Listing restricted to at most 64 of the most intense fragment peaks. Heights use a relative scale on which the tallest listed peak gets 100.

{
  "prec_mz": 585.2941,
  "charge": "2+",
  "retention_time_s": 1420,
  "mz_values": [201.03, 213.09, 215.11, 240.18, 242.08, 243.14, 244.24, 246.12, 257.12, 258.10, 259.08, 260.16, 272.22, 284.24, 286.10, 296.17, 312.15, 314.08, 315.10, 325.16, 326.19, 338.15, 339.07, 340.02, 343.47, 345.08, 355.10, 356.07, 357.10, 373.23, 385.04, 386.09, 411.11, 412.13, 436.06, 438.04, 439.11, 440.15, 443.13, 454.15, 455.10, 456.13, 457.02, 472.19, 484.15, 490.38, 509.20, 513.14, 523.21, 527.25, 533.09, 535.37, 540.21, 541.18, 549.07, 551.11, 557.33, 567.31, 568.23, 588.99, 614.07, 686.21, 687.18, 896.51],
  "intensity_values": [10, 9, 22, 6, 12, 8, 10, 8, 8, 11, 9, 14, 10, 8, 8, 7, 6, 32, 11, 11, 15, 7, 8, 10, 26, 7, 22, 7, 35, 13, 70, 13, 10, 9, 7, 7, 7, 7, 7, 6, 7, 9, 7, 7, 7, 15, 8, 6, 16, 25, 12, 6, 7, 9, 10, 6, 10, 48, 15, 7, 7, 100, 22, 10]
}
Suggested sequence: (pyro)-QSDAVPVSQQK
Confidence: 0.99
Modified residues: cyclisation to pyroglutamate on the N-terminus | Formula: C49H80N14O19 | Monoisotopic mass: 1168.5724 Da | Error: +1.1 ppm | Intensity explained: 37% | From protein: Gamma-D-glutamyl-L-lysine dipeptidyl-peptidase (ykfC, O35010) | Protein positions: 160-170 | Neutral mass: 1168.574 Da
Identified fragments:
686.21,y6
385.04,b4
357.10,a4
314.08,b3
687.18,y6 M+1
490.38,y4
386.09,b4 M+1
258.10,y2-NH3
286.10,a3
257.12,y2-H2O
484.15,b5
472.19,y4-H2O
296.17,b3-H2O

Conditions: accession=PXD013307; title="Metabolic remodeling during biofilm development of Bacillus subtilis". Derived from Bacillus subtilis subsp. subtilis NCIB 3610 = ATCC 6051 = DSM 10. Experimental condition: strain: NCIB 3610; material: pellicle biofilm cells; time: 32 h. Digestion protease: trypsin. Precursor fragmentation: HCD. MS2 resolution: low (0.5 m/z tolerance).